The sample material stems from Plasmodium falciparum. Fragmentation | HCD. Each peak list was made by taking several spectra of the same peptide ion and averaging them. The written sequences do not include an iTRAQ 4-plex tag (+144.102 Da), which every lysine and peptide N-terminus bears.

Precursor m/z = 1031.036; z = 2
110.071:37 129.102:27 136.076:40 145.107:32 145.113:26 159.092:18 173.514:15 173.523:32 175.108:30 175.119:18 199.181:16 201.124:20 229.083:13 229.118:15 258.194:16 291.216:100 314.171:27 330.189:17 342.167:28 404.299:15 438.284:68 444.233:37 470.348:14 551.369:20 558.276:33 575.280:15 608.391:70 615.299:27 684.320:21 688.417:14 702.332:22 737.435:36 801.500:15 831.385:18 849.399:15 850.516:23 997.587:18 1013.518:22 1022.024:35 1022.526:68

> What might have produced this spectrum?
  ANNNGSFSQFLEGLFK | 99%

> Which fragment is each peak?
y1	291.216
y2	438.284
y3	551.369
y4	608.391
y5	737.435
y6	850.516
y7	997.587
b2	330.189
b3	444.233
b4	558.276
b5	615.299
b6	702.332
b7	849.399
b6-H2O	684.320
b7-H2O	831.385
parent-H2O++	1022.024
parent-NH3++	1022.526
whole tag	145.107